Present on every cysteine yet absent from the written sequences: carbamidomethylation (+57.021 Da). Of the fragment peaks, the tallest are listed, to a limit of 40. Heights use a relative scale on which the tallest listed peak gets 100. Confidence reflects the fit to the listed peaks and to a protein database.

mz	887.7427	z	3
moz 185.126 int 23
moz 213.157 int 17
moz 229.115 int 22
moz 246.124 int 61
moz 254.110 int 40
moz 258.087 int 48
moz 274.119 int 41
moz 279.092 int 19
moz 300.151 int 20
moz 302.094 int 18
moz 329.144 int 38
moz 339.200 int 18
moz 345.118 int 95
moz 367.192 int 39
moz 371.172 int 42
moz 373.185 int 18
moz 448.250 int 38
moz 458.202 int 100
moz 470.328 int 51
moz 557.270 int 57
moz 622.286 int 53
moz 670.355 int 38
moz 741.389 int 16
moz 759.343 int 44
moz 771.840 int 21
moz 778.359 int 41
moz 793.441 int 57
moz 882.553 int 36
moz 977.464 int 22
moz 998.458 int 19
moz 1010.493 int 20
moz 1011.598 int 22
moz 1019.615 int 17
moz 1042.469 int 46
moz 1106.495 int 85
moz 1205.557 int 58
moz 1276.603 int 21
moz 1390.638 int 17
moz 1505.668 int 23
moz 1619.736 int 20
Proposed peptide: SPCIVLADADLDNAVEFAHHGVFY selected as M+1 - 85%
Mods: only the fixed ones
Formula: C120H174N30O37S
Intensity explained: 69%
Protein's organism: Homo sapiens
Residues whose order the peaks leave open: S1-C3, D8-D10, F17-A18, H20-V22, F23-Y24
Assignments:
| m/z | ion |
|---|---|
| 185.126 | int. LA |
| 213.157 | int. IV |
| 229.115 | int. DL |
| 246.124 | int. CI-CO |
| 258.087 | int. PC |
| 274.119 | int. CI |
| 300.151 | int. LAD |
| 302.094 | int. DAD |
| 329.144 | y2 |
| 345.118 | b3 |
| 371.172 | int. PCI |
| 373.185 | int. CIV |
| 458.202 | b4 |
| 557.270 | b5 |
| 622.286 | y5 |
| 670.355 | b6 |
| 741.389 | b7 |
| 759.343 | y6 |
| 977.464 | y8 |
| 1042.469 | b10 |
| 1106.495 | y9 |
| 1205.557 | y10 |
| 1276.603 | y11 |
| 1390.638 | y12 |
| 1505.668 | y13 |

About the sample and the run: Derived from Homo sapiens. Sample details: strain: HCA2-hTert; material: primary fibroblasts; genotype: wild type; treatment: heavy SILAC labeling (13C6 Arg, 13C6 Lys); time: 4 days of labeling; medium: SILAC MEM with 15% dialyzed FBS; setting: confluent quiescent culture; fraction: 5. Fragmentation was carried out by HCD.